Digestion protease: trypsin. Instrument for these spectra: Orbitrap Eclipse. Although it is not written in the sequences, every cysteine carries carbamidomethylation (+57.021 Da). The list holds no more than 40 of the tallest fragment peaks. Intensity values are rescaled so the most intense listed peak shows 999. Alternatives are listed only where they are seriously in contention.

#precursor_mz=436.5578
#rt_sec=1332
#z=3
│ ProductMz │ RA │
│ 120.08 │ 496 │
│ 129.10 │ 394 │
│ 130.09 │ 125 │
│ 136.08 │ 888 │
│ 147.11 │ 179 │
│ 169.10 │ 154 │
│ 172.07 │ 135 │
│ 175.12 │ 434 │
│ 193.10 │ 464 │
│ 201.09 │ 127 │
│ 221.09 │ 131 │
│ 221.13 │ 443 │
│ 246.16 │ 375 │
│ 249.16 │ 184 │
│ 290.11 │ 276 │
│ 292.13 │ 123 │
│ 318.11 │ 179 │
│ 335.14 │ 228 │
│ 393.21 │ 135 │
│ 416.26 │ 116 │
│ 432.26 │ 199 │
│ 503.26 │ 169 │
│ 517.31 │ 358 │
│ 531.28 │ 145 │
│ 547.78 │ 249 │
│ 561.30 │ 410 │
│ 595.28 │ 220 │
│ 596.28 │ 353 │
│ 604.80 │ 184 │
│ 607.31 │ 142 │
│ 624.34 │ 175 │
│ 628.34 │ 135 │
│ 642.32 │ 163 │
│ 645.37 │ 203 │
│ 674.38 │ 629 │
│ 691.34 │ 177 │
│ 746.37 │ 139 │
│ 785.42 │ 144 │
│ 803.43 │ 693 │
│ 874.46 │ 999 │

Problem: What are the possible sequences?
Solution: VNGYAEIEREK, 0.99

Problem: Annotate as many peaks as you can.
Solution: y1-H2O at 129.10 | y1-NH3 at 130.09 | imm. Y at 136.08 | y1 at 147.11 | internal-NG at 172.07 | internal-GY-CO at 193.10 | internal-AE at 201.09 | internal-GY at 221.09 | internal-GYA at 292.13 | internal-NGY at 335.14 | y6-H2O^2 at 393.21 | y3 at 432.26 | y9^2 at 547.78 | y4 at 561.30 | y10-NH3^2 at 596.28 | y10^2 at 604.80 | y5 at 674.38 | y6-H2O at 785.42 | y6 at 803.43 | y7 at 874.46

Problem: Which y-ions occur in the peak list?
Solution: y1, y3, y4, y5, y6, y7, y9 and y10.

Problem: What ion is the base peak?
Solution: The signal at m/z 874.46 is annotated y7: the last 7 residues (AEIEREK), charge 1+.

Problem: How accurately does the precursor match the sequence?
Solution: Computed m/z 436.5579, giving -0.1 ppm error.

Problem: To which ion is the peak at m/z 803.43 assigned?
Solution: The peak at m/z 803.43 is y6: the last 6 residues (EIEREK), charge 1+.